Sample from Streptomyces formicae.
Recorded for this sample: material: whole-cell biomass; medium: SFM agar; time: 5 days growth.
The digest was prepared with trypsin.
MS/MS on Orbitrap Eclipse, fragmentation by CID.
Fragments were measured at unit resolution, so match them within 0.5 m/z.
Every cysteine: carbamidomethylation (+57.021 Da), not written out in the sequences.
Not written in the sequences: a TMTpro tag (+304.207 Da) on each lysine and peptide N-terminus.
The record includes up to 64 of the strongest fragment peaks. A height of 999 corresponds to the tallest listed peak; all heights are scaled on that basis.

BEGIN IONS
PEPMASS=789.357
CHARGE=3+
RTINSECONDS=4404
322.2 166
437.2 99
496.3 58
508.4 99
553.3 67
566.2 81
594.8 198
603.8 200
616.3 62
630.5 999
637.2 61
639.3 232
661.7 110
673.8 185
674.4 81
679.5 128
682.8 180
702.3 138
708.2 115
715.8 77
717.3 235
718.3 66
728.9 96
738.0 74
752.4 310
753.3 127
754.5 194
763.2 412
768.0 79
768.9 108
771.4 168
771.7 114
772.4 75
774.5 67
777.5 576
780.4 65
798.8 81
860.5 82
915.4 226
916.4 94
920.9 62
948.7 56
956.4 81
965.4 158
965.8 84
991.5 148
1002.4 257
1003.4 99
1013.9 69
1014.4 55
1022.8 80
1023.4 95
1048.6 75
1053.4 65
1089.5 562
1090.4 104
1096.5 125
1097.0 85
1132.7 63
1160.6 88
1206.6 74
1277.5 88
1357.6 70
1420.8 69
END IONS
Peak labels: 322.2 y2; 437.2 y3; 496.3 b6^2; 508.4 y4; 553.3 b8^2; 594.8 b9-H2O^2; 603.8 b9^2; 630.5 b10-H2O^2; 637.2 y5; 639.3 b10^2; 673.8 b11-H2O^2; 674.4 a3; 679.5 y13-H2O^2; 682.8 b11^2; 702.3 b3; 717.3 b12-H2O^2; 752.4 y6; 753.3 y6 M+1; 860.5 b5; 915.4 y7; 916.4 y7 M+1; 920.9 b15-H2O^2; 965.4 b16^2; 991.5 b6; 1002.4 y8; 1003.4 y8 M+1; 1013.9 b17-H2O^2; 1023.4 b17^2; 1048.6 b7; 1089.5 y9; 1090.4 y9 M+1; 1096.5 b18^2; 1160.6 y10; 1206.6 b9; 1277.5 b10; 1357.6 y13-H2O
ID: SFYTGMGGTASSYDEADFR [very strong]
Elemental formula: C97[13C]7H149N23[15N]2O36S
Theoretical neutral mass: 2365.0493 Da
Matched intensity: 65%
Source protein: Cytochrome (KY5_7053c, A0A291QK38)
Order not shown by the fragments: S1-Y3, T4-G5